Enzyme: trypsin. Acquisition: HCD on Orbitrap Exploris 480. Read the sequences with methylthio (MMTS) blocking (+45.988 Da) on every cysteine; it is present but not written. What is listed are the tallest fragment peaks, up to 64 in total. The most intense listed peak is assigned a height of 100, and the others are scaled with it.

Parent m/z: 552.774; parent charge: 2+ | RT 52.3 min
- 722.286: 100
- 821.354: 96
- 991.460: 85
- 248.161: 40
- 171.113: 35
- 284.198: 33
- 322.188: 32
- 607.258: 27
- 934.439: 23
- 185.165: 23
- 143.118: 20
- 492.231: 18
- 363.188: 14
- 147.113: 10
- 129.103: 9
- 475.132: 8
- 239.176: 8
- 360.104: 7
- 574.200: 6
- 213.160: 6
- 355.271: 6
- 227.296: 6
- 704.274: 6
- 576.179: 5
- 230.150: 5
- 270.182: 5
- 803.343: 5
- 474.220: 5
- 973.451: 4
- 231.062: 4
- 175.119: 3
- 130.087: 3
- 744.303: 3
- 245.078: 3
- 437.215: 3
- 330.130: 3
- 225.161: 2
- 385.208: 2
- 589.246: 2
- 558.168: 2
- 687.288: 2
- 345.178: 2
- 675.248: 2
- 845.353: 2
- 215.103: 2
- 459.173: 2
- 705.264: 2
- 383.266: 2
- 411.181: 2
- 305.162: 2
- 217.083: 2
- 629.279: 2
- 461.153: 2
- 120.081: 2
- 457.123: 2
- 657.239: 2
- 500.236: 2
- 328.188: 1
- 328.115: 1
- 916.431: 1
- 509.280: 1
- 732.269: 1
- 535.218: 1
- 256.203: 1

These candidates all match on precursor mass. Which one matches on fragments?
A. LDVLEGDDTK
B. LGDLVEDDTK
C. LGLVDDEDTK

C. Series b and y, matched ions: 5 for A, 7 for B and 13 for C.

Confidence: 0.99
Peak annotations: 722.286 is y6, 821.354 is y7, 991.460 is y9, 248.161 is y2, 171.113 is b2, 284.198 is b3, 607.258 is y5, 934.439 is y8, 185.165 is LV-CO internal, 143.118 is a2, 492.231 is y4, 363.188 is y3, 147.113 is y1, 129.103 is y1-H2O, 475.132 is DDED internal, 360.104 is DDE internal, 213.160 is LV internal, 355.271 is a4, 704.274 is y6-H2O, 230.150 is y2-H2O, 270.182 is GLV internal, 803.343 is y7-H2O, 474.220 is y4-H2O, 973.451 is y9-H2O, 231.062 is DD internal, 130.087 is y1-NH3, 245.078 is DE internal, 330.130 is VDD internal, 385.208 is GLVD internal, 589.246 is y5-H2O, 345.178 is y3-H2O, 215.103 is VD internal, 459.173 is VDDE internal, 705.264 is y6-NH3, 383.266 is b4, 411.181 is y7++, 217.083 is DT internal, 461.153 is DEDT internal, 328.188 is LVD internal, 916.431 is y8-H2O, 256.203 is a3